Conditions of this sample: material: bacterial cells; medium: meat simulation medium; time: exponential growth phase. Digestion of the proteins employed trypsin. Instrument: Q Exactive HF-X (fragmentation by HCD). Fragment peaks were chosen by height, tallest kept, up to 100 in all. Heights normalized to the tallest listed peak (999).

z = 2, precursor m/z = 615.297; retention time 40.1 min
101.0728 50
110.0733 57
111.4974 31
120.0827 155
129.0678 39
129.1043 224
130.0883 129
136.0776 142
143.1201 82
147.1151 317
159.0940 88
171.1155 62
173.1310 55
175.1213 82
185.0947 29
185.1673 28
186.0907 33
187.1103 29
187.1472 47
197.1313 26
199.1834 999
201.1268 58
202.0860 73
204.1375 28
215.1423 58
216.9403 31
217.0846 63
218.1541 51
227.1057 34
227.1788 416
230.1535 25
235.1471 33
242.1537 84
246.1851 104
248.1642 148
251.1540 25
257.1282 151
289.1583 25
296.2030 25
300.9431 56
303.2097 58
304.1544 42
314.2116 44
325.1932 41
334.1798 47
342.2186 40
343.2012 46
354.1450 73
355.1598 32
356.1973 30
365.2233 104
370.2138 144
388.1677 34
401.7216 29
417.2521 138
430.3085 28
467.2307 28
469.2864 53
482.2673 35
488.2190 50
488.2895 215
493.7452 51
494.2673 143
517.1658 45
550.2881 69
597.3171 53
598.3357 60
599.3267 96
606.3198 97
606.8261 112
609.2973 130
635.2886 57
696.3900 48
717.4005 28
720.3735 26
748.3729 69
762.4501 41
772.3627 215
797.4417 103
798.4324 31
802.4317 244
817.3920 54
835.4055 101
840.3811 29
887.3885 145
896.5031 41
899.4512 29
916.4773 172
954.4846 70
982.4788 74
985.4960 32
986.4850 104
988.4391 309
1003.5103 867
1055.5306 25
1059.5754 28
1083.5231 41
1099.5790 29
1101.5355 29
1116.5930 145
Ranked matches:
  AGITDYN[Deamidated]EFAK (0.99)
Modified residues: deamidation on N7; Monoisotopic mass: 1228.5612 Da; Explained intensity: 26%; Cleavages seen: 9 of 10; Observed mass: 1228.579 Da; Residues the ladder does not order: A1-G2
Explained peaks: 147.1151 (y1+), 218.1541 (y2+), 365.2233 (y3+), 494.2673 (y4+), 609.2973 (y5+), 772.3627 (y6+), 887.3885 (y7+), 988.4391 (y8+), 1101.5355 (y9+), 129.0678 (b2+), 242.1537 (b3+), 343.2012 (b4+), 129.1043 (y1-H2O+), 130.0883 (y1-NH3+), 201.1268 (y2-NH3+), 1083.5231 (y9-H2O+), 325.1932 (b4-H2O+), 101.0728 (a2+), 120.0827 (Imm-F), 136.0776 (Imm-Y)